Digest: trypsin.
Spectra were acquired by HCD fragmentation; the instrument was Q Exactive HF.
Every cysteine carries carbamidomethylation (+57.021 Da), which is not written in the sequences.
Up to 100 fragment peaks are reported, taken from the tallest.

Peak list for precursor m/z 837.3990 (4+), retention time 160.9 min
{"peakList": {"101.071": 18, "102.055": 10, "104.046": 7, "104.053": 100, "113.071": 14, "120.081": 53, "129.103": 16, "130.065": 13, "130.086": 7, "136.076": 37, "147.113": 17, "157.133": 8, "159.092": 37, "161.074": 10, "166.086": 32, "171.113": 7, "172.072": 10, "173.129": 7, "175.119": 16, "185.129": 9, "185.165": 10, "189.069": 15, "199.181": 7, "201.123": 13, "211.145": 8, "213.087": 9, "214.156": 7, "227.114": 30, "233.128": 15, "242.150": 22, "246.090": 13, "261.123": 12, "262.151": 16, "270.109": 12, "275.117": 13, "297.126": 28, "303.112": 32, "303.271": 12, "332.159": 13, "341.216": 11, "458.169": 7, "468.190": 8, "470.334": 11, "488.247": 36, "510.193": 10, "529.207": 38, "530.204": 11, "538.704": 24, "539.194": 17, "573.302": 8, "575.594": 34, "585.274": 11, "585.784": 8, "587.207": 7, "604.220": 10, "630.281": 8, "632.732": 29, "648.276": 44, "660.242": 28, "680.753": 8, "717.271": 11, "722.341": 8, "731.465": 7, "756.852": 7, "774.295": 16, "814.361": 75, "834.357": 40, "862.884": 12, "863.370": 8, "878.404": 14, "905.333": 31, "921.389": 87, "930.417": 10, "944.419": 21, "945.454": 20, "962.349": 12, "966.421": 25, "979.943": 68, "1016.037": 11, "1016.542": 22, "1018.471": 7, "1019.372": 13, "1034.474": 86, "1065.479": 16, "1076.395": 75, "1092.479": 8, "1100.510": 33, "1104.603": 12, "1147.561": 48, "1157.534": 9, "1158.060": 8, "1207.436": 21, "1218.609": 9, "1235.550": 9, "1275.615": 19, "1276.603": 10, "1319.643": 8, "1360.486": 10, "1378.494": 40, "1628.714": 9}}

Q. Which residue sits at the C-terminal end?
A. It is arginine (R).

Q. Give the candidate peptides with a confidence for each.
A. NKDDRPNTDIVDEDPYAIQIISWCPESR (very strong, 99%)

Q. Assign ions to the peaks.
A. 921.389 y7 | 1034.474 y8 | 814.361 b14++ | 979.943 b17++ | 1147.561 y9 | 648.276 y5 | 834.357 y6 | 159.092 imm. W | 136.076 imm. Y | 488.247 y4 | 575.594 b15+++ | 1100.510 b19++ | 944.419 b16++ | 1275.615 y10 | 101.071 imm. Q | 175.119 y1 | 262.151 y2 | 113.071 b2-H2O++ | 332.159 int. PYA | 862.884 b15++ | 102.055 imm. E | 573.302 int. PYAIQ | 756.852 b13++
Another precursor seems to contribute: DPGMGAMGGMGGGMGGGMF (2+), giving 166.086 y1 | 213.087 b2 | 270.109 b3 | 297.126 y2 | 458.169 b5 | 468.190 y5 | 529.207 b6 | 717.271 b8 | 774.295 b9 | 905.333 b10 | 962.349 b11 | 1019.372 b12 | 1076.395 b13 | 1207.436 b14 | 1378.494 b17